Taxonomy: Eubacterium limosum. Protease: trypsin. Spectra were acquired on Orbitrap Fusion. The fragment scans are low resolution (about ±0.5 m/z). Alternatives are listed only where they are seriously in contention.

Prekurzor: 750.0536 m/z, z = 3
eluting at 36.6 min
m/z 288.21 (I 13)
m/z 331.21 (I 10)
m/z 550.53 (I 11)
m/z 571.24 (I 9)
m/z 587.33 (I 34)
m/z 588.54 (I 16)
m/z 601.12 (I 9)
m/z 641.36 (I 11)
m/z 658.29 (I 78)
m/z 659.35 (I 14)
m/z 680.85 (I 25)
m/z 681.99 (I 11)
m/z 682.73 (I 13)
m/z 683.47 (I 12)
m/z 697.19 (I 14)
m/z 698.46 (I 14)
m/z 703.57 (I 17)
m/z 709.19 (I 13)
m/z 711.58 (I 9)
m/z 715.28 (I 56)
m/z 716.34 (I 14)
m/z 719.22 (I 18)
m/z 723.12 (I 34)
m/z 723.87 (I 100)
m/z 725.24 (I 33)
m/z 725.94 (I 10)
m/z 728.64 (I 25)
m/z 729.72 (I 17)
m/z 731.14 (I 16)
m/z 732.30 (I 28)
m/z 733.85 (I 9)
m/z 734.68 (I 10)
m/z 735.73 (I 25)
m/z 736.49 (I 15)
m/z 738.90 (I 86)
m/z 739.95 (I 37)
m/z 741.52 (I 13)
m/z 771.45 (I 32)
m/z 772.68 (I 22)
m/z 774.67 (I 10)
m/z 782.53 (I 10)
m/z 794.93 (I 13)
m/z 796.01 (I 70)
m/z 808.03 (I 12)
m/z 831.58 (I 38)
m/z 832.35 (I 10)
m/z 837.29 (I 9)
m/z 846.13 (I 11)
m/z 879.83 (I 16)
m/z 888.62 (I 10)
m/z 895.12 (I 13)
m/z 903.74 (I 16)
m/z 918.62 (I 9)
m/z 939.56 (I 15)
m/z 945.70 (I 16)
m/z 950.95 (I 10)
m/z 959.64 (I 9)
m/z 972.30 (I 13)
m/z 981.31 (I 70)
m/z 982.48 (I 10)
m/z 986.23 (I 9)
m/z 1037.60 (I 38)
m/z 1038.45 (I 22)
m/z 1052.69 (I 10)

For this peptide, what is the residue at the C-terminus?
R, arginine.

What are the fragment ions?
mz,ion
288.21,y(2)
587.33,y(5)
641.36,y(6)-NH3
658.29,y(6)
659.35,y(6) isotope
682.73,b(12)++
771.45,y(7)
796.01,b(14)++
831.58,b(15)++
846.13,y(15)++
888.62,b(16)++
903.74,y(16)++
945.70,b(17)++
981.31,b(18)++
1037.60,b(19)++

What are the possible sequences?
LDDVDYADKLTDILANNAIR
How sure: very high, 99%
Alternatives: none in contention

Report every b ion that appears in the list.
b12, b14, b15, b16, b17, b18 and b19.

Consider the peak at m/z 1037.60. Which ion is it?
m/z 1037.60 is labelled b(19)++, which refers to the first 19 residues (LDDVDYADKLTDILANNAI), charge 2+.

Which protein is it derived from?
Ferredoxin (B2M23_12480, A0AAC9W3W5), residues 172 to 191.

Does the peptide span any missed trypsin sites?
1: after K9.